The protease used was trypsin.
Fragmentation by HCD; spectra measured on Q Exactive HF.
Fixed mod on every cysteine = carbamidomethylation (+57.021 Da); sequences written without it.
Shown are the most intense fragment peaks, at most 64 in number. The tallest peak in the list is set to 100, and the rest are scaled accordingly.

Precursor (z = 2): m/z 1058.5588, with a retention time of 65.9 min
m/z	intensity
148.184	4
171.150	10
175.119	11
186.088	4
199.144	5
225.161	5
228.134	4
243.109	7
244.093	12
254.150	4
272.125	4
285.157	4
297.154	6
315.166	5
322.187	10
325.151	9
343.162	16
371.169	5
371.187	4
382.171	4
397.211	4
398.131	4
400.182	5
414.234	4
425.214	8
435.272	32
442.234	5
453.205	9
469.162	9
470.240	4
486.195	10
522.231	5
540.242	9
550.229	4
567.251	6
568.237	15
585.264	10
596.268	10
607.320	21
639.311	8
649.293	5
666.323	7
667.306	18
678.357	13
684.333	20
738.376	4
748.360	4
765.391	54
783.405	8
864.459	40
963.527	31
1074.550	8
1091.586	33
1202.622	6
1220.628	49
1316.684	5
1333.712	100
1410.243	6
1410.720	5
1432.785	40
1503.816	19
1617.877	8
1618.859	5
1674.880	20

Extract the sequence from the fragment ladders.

For the precursor at m/z 1058.5588 in charge state 2+, the neutral mass is 2115.103 Da.

y ladder, starting at 19.018 for water plus a proton, read from the C-terminus:
y1 175.119: +156.101 = R
y2 322.187: +147.068 = F
y3 435.272: +113.085 = L/I
y5 607.320: +172.048 = perhaps D + G (order unknown)
y6 678.357: +71.037 = A
y7 765.391: +87.034 = S
y8 864.459: +99.068 = V
y9 963.527: +99.068 = V
y10 1091.586: +128.059 = Q
y11 1220.628: +129.042 = E
y12 1333.712: +113.084 = L/I
y13 1432.785: +99.073 = V
y14 1503.816: +71.031 = A
y16 1674.880: +171.064 = perhaps G + N (order unknown)
Last y ion to MH+: 441.23 = a gap, left open

We read the b series from the N-terminus, starting from a proton (1.007):
b2 199.144: +198.137 = a mass that would fit V + V
b 442.234: +243.090 = perhaps D + Q, or E + N, or G + W (order unknown)
b 684.333: +242.099 = perhaps N + Q (order unknown)
b 783.405: +99.072 = V

Combined: <198.137><243.090><171.064>AVLEQVVSA<172.048>LFR. These steps give only the mass of each gap. Each L may be isoleucine.

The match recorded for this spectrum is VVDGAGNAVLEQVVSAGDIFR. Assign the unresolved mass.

VV weighs 198.137, for the gap of 198.137.
DGA weighs 243.086, for the gap of 243.090.
GN weighs 171.064, for the gap of 171.064.
GD weighs 172.048, for the gap of 172.048.
Calculated mass 2115.096 Da; observed 2115.103 Da.

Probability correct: 0.99
Ion assignments: y(1) +R (175.119); y(2) +F (322.187); y(3) +I (435.272); y(5) +GD (607.320); y(6) +A (678.357); y(7) +S (765.391); y(8) +V (864.459); y(9) +V (963.527); y(10) +Q (1091.586); y(11) +E (1220.628); y(12) +L (1333.712); y(13) +V (1432.785); y(14) +A (1503.816); y(16) +GN (1674.880); b(2) +VV (199.144); b(5) +DGA (442.234); b(8) +GNA (684.333); b(9) +V (783.405); y(7)-NH3 (748.360); y(10)-NH3 (1074.550); y(11)-H2O (1202.622); y(12)-NH3 (1316.684); b(7)-NH3 (596.268); b(8)-H2O (666.323); b(8)-NH3 (667.306); a(2) (171.150); a(5) (414.234); int NA (186.088); int QV (228.134); int AGN (243.109); int DGA (244.093); int VDG (272.125); int NAV (285.157); int VSAG (315.166); int VDGA (343.162)